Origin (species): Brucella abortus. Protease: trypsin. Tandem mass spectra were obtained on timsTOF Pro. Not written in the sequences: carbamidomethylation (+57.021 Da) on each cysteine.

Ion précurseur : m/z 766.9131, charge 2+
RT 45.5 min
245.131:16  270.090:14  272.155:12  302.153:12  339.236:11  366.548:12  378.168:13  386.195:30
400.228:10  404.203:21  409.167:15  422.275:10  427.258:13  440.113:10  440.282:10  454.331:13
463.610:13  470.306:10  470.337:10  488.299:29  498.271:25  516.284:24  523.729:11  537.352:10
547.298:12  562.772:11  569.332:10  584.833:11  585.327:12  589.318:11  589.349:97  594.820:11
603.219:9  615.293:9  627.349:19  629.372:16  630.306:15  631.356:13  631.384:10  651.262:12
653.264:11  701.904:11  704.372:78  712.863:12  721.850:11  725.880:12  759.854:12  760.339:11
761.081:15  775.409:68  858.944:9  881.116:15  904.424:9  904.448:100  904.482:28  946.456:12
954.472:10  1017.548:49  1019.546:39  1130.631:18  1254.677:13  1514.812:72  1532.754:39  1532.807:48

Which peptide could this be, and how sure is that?
MIGTILEADPFLGR
Assignment confidence: 99%
Not ruled out: none found

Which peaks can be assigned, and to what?
* 904.448 = y8
* 589.349 = y5
* 704.372 = y6
* 775.409 = y7
* 1017.548 = y9
* 1532.807 = prec
* 498.271 = b5-H2O
* 516.284 = b5
* 1130.631 = y10
* 629.372 = b6
* 245.131 = b2
* 427.258 = int(ILEA)
* 302.153 = b3